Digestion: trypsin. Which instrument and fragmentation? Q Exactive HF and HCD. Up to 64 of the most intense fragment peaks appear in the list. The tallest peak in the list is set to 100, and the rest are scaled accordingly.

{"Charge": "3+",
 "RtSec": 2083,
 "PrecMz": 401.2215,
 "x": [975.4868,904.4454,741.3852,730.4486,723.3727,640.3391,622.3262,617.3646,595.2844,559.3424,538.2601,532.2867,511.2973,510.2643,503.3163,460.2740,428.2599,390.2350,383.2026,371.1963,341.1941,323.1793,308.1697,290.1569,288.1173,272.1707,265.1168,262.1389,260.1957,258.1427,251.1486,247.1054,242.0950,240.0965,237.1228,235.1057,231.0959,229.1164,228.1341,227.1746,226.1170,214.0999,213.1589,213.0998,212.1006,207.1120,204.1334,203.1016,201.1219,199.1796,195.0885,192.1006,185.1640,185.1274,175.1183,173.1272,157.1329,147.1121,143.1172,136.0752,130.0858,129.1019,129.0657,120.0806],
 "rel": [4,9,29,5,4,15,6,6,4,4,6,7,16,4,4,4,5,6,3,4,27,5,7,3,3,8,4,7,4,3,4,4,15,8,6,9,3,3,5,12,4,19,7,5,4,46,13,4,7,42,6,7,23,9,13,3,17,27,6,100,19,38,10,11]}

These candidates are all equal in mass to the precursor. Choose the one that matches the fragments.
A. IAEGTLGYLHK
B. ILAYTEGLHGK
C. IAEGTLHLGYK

Answer: B, ILAYTEGLHGK. In terms of matched b and y ions, the counts are 3 for A, 10 for B and 3 for C.

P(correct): 99%
Fragment matches: 129.1019 (y1-18); 130.0858 (y1-17); 136.0752 (imm. Y); 147.1121 (y1); 157.1329 (internal LA-28); 185.1274 (internal LA); 195.0885 (internal HG); 199.1796 (a2); 203.1016 (internal TE-28); 204.1334 (y2); 207.1120 (internal AY-28); 227.1746 (b2); 231.0959 (internal TE); 235.1057 (internal AY); 237.1228 (internal YT-28); 247.1054 (internal YT-18); 251.1486 (internal LH); 265.1168 (internal YT); 288.1173 (internal TEG); 308.1697 (internal GLH); 323.1793 (y3-18); 341.1941 (y3); 371.1963 (y7^2); 511.2973 (y5); 622.3262 (y6-18); 640.3391 (y6); 723.3727 (y7-18); 741.3852 (y7); 904.4454 (y8); 975.4868 (y9)